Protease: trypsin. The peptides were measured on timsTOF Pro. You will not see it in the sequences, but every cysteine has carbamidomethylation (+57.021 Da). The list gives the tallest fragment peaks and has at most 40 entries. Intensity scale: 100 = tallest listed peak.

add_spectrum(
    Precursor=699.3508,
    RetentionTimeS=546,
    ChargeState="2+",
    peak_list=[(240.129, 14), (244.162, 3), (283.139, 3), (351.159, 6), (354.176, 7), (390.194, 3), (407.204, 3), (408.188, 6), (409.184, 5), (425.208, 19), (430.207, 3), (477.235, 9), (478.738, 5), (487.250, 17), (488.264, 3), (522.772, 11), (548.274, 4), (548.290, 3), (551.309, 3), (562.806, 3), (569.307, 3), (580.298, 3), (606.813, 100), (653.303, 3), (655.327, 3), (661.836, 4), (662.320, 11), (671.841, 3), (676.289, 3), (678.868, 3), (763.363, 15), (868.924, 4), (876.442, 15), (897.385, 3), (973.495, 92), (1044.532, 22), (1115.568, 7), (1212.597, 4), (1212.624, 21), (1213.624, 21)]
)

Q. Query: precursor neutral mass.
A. Multiplying (m/z − 1.00728) by 2 gives a neutral mass of 1396.687 Da.

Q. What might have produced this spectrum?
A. GQPAAPLTNASSQR [99%]

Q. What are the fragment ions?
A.
283.139 → b3
354.176 → b4
407.204 → b5-H2O
408.188 → b5-NH3
425.208 → b5
430.207 → y8-NH3++
477.235 → y4
478.738 → y9-NH3++
487.250 → y9++
522.772 → y10++
548.274 → y5
551.309 → internal-PAAPLT
606.813 → y12++
661.836 → y13-H2O++
662.320 → y6
763.363 → y7
876.442 → y8
973.495 → y9
1044.532 → y10
1115.568 → y11
1212.624 → y12
1213.624 → y12 iso1

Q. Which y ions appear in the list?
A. y4, y5, y6, y7, y8, y9, y10, y11 and y12.